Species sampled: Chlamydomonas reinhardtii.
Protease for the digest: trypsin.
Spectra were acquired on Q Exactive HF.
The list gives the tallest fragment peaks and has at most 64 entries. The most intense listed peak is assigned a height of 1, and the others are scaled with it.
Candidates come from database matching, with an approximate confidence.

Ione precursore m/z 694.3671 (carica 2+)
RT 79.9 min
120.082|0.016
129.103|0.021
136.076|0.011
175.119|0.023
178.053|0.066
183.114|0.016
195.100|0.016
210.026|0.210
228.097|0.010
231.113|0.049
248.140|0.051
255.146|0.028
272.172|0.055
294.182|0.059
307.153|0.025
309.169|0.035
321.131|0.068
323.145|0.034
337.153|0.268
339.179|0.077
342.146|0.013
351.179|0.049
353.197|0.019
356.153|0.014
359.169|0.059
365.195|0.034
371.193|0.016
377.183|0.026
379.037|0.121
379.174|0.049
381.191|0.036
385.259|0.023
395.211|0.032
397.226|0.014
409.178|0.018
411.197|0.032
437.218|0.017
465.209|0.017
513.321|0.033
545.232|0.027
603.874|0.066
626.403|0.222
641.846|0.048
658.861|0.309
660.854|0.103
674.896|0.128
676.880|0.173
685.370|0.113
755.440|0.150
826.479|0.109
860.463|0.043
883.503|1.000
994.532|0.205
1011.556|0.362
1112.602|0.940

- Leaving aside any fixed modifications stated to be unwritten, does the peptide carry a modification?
  No, none.

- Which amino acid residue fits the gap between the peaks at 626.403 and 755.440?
  A difference of 129.037 is observed; it matches glutamate (E), residue mass 129.043.

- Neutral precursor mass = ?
  1386.720 Da, calculated as (m/z − 1.00728) × 2.

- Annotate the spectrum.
  y1 +R	175.119
y2 +P	272.172
y3 +L	385.259
y4 +Q	513.321
y5 +L	626.403
y6 +E	755.440
y7 +A	826.479
y8 +G	883.503
y9 +Q	1011.556
y10 +T	1112.602
b3 +QFT	377.183
y2-NH3	255.146
y9-NH3	994.532
b3-H2O	359.169
b5-NH3	545.232
a2	248.140
prec-H2O^2	685.370
int(ELQ)	371.193
Imm-F	120.082

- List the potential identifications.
  QFTQGAELQLPR
How sure: secure, 99%

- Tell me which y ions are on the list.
  y1, y2, y3, y4, y5, y6, y7, y8, y9 and y10.

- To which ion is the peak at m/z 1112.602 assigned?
  For m/z 1112.602, the assignment is y10: the last 10 residues (TQGAELQLPR), charge 1+.

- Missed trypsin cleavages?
  No site was missed.

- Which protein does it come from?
  DUF202 domain-containing protein (CHLRE_12g510250v5, A8IKM0), residues 25 to 36.